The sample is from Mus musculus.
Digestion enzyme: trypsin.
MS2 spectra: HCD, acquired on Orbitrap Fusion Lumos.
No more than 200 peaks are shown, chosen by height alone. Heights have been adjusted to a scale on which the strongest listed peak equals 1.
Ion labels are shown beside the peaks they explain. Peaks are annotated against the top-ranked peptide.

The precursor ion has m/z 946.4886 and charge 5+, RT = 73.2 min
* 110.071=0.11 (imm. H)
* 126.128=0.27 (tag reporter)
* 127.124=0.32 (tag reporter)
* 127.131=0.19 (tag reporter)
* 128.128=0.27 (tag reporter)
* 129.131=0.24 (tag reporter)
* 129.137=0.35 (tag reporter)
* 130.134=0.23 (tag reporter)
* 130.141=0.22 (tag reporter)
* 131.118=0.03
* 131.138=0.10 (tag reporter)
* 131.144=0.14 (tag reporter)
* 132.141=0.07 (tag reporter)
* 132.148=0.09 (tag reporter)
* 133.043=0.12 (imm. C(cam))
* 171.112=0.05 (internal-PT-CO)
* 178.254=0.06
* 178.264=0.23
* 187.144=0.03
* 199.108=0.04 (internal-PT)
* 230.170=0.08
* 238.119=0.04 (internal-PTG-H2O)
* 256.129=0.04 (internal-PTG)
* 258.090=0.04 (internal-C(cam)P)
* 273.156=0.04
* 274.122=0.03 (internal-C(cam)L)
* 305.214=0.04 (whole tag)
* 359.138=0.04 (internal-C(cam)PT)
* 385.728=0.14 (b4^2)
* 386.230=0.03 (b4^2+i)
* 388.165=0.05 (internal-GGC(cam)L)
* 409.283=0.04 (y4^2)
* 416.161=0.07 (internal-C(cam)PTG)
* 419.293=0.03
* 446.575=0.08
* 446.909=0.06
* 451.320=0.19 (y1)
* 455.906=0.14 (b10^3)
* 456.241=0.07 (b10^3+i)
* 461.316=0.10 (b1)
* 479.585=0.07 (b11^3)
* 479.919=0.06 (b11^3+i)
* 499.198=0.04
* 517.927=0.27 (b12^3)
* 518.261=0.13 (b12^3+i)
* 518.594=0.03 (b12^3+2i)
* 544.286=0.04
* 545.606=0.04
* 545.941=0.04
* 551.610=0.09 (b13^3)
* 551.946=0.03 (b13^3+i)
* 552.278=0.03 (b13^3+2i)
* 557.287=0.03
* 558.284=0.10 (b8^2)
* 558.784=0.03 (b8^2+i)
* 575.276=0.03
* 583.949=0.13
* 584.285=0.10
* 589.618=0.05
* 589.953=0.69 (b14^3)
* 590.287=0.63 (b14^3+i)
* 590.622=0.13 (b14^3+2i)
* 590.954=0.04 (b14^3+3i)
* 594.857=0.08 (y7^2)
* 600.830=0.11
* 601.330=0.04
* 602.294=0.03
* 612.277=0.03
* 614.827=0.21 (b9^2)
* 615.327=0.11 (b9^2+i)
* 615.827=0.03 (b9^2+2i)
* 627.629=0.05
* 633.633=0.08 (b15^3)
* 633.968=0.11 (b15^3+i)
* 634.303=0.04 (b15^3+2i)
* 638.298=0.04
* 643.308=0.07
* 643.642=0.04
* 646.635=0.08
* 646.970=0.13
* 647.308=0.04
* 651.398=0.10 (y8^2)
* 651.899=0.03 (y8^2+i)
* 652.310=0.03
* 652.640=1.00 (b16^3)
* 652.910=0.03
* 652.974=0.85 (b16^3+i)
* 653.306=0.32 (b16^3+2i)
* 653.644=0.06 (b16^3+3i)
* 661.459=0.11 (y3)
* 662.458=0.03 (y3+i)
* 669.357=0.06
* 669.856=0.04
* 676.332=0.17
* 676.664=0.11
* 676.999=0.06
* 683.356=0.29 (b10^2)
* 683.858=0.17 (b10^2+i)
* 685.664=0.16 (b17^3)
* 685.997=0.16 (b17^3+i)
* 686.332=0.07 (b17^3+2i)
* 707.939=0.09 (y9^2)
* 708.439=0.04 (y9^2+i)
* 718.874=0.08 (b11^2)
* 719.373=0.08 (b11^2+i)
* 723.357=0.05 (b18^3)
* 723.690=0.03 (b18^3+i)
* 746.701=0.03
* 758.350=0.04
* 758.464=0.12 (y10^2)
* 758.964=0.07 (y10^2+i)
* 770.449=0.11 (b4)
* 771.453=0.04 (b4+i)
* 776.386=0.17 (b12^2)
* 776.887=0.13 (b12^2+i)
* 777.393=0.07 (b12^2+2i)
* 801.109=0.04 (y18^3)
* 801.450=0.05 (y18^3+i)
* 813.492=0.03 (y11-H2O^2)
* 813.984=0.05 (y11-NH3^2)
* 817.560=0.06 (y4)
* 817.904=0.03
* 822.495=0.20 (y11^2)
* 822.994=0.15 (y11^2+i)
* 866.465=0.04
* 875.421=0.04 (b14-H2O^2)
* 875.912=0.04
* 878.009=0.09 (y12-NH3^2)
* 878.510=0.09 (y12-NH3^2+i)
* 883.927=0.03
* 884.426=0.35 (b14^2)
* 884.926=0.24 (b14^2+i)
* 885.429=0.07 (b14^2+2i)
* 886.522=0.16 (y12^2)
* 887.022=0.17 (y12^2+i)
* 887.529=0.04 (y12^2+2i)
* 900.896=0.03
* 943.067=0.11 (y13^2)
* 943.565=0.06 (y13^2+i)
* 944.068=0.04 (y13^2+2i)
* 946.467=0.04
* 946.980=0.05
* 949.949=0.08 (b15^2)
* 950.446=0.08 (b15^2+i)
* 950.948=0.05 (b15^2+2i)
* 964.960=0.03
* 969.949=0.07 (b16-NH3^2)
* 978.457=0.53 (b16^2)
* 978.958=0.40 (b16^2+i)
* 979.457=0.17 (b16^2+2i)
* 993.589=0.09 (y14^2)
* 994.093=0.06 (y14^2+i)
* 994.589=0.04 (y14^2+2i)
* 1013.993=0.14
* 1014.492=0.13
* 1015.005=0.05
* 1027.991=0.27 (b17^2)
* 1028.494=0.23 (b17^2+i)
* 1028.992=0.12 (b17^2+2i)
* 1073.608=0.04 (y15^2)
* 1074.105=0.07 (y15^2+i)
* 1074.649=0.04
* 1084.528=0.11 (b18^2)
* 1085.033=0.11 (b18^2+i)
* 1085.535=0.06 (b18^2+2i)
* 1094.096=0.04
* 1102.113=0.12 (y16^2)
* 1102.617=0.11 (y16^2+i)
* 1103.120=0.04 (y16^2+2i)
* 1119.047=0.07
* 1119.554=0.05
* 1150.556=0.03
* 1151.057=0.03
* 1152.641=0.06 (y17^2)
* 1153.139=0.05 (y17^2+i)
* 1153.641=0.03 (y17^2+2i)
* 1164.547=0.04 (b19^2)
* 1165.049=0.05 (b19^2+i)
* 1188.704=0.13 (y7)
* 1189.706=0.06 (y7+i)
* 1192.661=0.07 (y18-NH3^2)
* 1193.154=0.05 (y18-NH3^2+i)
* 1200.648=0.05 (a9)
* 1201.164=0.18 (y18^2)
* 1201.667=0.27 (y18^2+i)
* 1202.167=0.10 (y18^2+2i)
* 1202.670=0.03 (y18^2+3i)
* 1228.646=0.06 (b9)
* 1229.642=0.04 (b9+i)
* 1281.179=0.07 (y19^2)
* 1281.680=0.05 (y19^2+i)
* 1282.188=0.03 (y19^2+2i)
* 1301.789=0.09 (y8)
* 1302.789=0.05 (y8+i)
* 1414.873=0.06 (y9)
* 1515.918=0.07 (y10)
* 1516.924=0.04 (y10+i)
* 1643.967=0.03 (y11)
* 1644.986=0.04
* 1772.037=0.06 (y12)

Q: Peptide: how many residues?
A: Peptide length = 37 residues.

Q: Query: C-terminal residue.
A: Lysine (K)

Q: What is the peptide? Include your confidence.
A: (tmtpro)-RPPDAGGC(cam)LHADTDMGVLC(cam)PTGC(cam)TLQQTLLNQERPIK(tmtpro)
Confidence: 0.99
Could also be: n/a

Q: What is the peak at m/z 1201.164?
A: The annotation at m/z 1201.164 is y18^2, which stands for the last 18 residues (PTGCTLQQTLLNQERPIK), charge 2+.